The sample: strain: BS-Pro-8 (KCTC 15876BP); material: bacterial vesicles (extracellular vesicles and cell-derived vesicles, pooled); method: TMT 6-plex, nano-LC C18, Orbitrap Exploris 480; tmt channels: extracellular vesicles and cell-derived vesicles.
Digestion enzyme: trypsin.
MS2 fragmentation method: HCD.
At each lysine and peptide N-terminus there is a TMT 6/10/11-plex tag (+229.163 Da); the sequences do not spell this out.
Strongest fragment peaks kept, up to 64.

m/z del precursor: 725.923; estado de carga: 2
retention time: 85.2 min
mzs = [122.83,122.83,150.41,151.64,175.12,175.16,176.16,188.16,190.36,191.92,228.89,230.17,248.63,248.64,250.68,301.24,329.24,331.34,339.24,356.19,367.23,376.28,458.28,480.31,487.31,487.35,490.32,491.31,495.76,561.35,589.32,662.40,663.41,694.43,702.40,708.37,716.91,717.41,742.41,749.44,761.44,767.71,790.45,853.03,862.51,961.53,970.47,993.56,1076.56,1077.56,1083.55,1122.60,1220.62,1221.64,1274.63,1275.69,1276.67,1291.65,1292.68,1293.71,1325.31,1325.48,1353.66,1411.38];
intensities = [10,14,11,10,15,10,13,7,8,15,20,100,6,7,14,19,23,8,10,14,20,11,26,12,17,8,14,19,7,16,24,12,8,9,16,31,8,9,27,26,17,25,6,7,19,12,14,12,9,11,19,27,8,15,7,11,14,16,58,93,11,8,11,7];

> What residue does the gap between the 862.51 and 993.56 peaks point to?
It works out to 131.05, which fits methionine (M) (residue mass 131.04).

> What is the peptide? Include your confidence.
- VEMLSTANK, 99%

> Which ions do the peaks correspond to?
230.17 whole tag; 301.24 a1; 329.24 b1; 376.28 y1; 458.28 b2; 490.32 y2; 561.35 y3; 589.32 b3; 662.40 y4; 702.40 b4; 716.91 precursor-H2O²⁺; 717.41 precursor-NH3²⁺; 749.44 y5; 862.51 y6; 961.53 b7; 993.56 y7; 1122.60 y8
Another precursor seems to contribute: HIFDSFTPTR [z=2] - 175.12 y1; 480.31 b2; 708.37 y6; 742.41 b4; 970.47 y8; 1077.56 b7; 1083.55 y9